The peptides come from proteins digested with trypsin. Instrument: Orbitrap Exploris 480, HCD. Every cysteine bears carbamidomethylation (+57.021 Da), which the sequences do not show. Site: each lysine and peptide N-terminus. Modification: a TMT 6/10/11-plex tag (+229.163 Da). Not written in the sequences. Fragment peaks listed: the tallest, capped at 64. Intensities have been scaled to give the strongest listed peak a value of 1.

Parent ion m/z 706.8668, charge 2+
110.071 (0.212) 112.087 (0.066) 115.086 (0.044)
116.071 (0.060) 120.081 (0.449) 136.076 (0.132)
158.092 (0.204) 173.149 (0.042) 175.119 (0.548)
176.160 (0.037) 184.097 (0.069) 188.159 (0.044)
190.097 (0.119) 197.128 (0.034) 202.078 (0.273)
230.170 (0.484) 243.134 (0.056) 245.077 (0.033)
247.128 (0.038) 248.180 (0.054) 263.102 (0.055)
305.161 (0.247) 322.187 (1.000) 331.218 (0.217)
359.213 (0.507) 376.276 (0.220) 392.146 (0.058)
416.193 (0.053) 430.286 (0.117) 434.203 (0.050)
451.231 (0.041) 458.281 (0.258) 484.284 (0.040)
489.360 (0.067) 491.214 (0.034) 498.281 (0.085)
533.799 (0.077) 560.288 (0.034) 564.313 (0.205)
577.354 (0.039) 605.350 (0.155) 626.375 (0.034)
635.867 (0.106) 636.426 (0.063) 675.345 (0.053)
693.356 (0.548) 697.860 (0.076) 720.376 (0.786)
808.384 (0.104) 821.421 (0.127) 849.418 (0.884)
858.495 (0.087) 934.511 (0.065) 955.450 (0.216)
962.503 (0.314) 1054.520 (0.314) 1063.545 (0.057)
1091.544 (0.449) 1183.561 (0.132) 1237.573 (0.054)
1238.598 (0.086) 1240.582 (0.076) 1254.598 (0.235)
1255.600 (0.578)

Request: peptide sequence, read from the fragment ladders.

Precursor (2+) at m/z 706.8668: neutral mass 1411.719 Da.

Starting from water plus a proton (19.018), the y series reads from the C-terminus:
y1 175.119: +156.101 = R
y2 322.187: +147.068 = F
y3 451.231: +129.044 = E
y4 564.313: +113.082 = L/I
y5 693.356: +129.043 = E
y6 808.384: +115.028 = D
y7 955.450: +147.066 = F
y8 1054.520: +99.070 = V
MH+ minus the last y ion: 358.21 = E with the terminal +229.16

b fragments, read from the N-terminus, starting with one proton (1.007):
b1 359.213: +358.206 = E with the terminal +229.16
b2 458.281: +99.068 = V
b3 605.350: +147.069 = F
b4 720.376: +115.026 = D
b5 849.418: +129.042 = E
b6 962.503: +113.085 = L/I
b7 1091.544: +129.041 = E
Delta mass, final b ion to full peptide (MH+ minus water): 303.17 = maybe F + R; order not shown

The peptide comes out as EVFDEIEFR, calculated mass 1411.719 Da. The steps do not tell L from I, so the letters chosen there are not shown by the ladders.

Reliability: firm
Ions assigned: imm. R-NH3 at 112.087 | imm. F at 120.081 | y1-NH3 at 158.092 | y1 at 175.119 | cleaved tag at 230.170 | internal EI at 243.134 | internal DE at 245.077 | internal FD at 263.102 | y2-NH3 at 305.161 | y2 at 322.187 | a1 at 331.218 | b1 at 359.213 | internal FDE at 392.146 | a2 at 430.286 | y3-NH3 at 434.203 | y3 at 451.231 | b2 at 458.281 | internal VFDE at 491.214 | y4 at 564.313 | a3 at 577.354 | b3 at 605.350 | y5-H2O at 675.345 | y5 at 693.356 | precursor-H2O++ at 697.860 | b4 at 720.376 | y6 at 808.384 | a5 at 821.421 | b5 at 849.418 | a6 at 934.511 | y7 at 955.450 | b6 at 962.503 | y8 at 1054.520 | a7 at 1063.545 | b7 at 1091.544